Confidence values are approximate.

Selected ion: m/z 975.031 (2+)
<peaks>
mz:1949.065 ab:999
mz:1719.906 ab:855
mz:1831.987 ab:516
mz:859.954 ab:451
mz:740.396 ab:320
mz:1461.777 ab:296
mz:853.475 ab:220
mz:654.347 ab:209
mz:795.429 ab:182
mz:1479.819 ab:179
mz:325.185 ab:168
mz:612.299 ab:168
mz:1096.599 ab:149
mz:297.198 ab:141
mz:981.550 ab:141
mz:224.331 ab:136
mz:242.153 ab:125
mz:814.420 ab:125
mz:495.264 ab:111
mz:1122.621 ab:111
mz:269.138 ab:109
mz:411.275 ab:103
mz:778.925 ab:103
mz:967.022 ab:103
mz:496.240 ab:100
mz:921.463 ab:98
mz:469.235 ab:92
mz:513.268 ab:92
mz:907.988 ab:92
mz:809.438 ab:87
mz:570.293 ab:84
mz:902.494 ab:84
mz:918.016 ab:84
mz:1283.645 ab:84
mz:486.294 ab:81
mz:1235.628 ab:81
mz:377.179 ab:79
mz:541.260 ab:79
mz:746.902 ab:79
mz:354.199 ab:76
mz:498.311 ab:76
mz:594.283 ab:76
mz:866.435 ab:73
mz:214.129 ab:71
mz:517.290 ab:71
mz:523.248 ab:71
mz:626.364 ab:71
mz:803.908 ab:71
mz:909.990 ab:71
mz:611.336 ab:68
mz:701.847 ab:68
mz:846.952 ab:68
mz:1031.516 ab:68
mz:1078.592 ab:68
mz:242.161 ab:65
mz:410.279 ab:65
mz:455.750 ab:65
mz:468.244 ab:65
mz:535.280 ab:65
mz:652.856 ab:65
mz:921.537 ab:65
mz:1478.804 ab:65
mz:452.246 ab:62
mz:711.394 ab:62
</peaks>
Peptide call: IPGGLSEAKPATPEIQEIV - highly likely, 90%
Molecular formula: C87H145N21O29
Calculated mass: 1948.0517 Da
Intensity explained: 43%
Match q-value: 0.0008
Observed mass: 1948.047 Da
Peak annotations: 325.185: b4, 468.244: PEIQ internal, 496.240: PATPE internal, 541.260: PGGLSE internal, 654.347: b7, 795.429: b16++, 809.438: y7-H2O, 853.475: b9, 859.954: b17++, 907.988: b18-NH3++, 909.990: y18-NH3++, 1078.592: y10-H2O, 1096.599: y10, 1122.621: b12, 1461.777: b15, 1831.987: b18, 1949.065: parent

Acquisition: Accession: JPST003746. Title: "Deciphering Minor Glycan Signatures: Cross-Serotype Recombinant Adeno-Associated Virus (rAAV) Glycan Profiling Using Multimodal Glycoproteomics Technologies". Sample conditions: organism: adeno-associated virus (recombinant vector); material: purified recombinant AAV vector preparation. The peptides come from proteins digested with Asp-N. Instrument | timsTOF fleX MALDI-2.